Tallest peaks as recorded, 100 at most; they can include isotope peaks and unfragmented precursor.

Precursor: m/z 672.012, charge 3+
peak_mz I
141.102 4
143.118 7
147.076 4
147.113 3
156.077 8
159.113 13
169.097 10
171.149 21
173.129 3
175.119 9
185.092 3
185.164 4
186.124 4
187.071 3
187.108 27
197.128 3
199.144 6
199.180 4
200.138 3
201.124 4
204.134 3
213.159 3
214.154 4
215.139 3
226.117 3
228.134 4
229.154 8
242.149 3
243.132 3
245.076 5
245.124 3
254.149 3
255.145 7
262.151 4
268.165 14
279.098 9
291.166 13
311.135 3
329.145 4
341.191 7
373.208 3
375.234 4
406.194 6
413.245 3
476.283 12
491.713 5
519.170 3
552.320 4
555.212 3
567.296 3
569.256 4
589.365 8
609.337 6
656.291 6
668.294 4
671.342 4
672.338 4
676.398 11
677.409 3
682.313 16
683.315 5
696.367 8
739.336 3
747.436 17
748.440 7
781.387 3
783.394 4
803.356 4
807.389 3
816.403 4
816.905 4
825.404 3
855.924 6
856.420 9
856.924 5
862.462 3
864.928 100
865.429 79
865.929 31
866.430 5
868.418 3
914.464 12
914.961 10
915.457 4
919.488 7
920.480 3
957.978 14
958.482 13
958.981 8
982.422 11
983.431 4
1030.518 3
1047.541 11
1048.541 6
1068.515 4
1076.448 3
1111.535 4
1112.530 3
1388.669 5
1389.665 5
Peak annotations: 159.113 is a2; 169.097 is b2-H2O; 173.129 is int. SL-CO; 175.119 is y1; 185.092 is int. PS; 187.071 is int. DA; 187.108 is b2; 197.128 is int. VP; 201.124 is int. SL; 215.139 is int. LT; 245.076 is int. ED; 245.124 is y2-NH3; 262.151 is y2; 268.165 is b3-H2O; 341.191 is int. PSR; 373.208 is int. ASLT; 375.234 is y3; 476.283 is y4; 589.365 is y5; 609.337 is b6-NH3; 676.398 is y6; 682.313 is int. PSRPED; 683.315 is int. PSRPED isotope; 747.436 is y7; 748.440 is y7 isotope; 807.389 is y15-H2O^2; 816.403 is y15^2; 816.905 is y15^2 isotope; 855.924 is y16-H2O^2; 856.420 is y16-NH3^2; 856.924 is y16-NH3^2 isotope; 862.462 is y8; 864.928 is y16^2; 865.429 is y16^2 isotope; 865.929 is y16^2 2nd isotope; 866.430 is y16^2 3rd isotope; 914.464 is y17^2; 914.961 is y17^2 isotope; 915.457 is y17^2 2nd isotope; 919.488 is y9; 957.978 is y18^2; 958.482 is y18^2 isotope; 958.981 is y18^2 2nd isotope; 1030.518 is y10-NH3; 1047.541 is y10; 1048.541 is y10 isotope; 1388.669 is y13; 1389.665 is y13 isotope
Sequences that fit:
1. VSVPSRPEDQGDASLTISR 0.99
Chemical formula: C83H140N26O32
Calculated mass: 2013.0127 Da
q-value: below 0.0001
Residues the ladder does not order: S5-R6, P7-D9

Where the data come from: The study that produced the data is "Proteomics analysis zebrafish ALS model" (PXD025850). Organism: Danio rerio. Recorded for this sample: material: whole larvae; time: 6 days post fertilization. Digestion enzyme: trypsin. Which instrument? Q Exactive.